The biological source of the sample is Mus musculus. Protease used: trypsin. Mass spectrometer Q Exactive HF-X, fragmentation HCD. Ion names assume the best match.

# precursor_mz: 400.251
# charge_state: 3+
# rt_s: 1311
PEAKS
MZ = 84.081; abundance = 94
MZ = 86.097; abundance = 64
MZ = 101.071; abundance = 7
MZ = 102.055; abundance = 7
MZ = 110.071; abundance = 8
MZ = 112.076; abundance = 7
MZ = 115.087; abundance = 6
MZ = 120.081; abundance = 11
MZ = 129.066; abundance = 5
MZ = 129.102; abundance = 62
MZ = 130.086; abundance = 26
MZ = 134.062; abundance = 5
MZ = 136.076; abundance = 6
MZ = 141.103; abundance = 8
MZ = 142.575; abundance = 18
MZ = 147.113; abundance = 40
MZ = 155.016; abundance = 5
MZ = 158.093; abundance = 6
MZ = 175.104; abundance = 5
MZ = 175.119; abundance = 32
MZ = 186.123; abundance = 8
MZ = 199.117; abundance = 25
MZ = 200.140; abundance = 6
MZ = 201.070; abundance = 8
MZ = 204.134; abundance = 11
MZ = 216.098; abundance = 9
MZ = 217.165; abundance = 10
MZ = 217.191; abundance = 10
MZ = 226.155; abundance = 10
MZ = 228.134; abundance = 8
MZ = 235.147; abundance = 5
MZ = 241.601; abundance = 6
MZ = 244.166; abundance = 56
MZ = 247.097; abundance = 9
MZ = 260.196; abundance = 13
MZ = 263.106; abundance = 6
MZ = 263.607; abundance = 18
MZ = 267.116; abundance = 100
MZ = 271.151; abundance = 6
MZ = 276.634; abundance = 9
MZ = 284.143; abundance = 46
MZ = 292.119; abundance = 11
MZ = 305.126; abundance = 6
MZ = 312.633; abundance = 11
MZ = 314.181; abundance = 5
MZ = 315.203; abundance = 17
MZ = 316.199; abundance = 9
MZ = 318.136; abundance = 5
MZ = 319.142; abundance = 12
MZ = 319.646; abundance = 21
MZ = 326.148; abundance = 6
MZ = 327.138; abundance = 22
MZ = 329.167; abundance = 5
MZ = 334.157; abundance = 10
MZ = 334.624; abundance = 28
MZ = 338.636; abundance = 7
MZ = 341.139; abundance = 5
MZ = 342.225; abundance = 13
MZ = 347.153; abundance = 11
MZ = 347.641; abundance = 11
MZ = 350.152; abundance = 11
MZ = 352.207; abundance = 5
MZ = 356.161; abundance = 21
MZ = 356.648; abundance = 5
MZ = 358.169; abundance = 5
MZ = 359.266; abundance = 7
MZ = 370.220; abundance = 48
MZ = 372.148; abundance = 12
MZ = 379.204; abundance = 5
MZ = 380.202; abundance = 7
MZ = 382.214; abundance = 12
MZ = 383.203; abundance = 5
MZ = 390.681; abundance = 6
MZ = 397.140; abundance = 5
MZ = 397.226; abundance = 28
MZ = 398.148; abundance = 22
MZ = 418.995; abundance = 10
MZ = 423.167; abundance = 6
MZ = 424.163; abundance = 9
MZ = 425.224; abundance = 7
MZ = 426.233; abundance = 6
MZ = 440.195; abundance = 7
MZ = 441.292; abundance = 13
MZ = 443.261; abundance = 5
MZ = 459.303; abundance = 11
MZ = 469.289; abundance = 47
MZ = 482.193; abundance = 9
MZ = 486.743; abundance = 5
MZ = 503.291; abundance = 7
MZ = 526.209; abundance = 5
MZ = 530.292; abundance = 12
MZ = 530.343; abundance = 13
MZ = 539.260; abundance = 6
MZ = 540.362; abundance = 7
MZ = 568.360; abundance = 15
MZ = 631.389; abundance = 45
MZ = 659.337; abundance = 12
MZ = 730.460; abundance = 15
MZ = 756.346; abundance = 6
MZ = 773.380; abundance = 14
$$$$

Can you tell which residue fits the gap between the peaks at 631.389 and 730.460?
Here the gap is 99.071, a match for valine (V) with its residue mass of 99.068.

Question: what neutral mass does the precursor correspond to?
1197.731 Da, found by subtracting 1.00728 from the m/z and multiplying the difference by 3.

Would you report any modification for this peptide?
No.

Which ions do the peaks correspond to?
* 147.11 = y1
* 204.13 = y2
* 459.30 = y4
* 530.34 = y5
* 631.39 = y6
* 316.20 = y6++
* 730.46 = y7
* 271.15 = b2
* 370.22 = b3
* 469.29 = b4
* 235.15 = b4++
* 568.36 = b5
* 129.10 = y1-H2O
* 130.09 = y1-NH3
* 186.12 = y2-H2O
* 441.29 = y4-H2O
* 352.21 = b3-H2O
* 342.23 = a3
* 540.36 = a5
* 84.08 = K-NH3 immonium

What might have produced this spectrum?
RNVVVTAVRGK
Confidence in the match: 99%
Next best: -

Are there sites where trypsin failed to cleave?
Missed cleavages: 2; C-terminal to R1 and R9.

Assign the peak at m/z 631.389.
At m/z 631.389 the ion is y6, which denotes the last 6 residues (TAVRGK), charge 1+.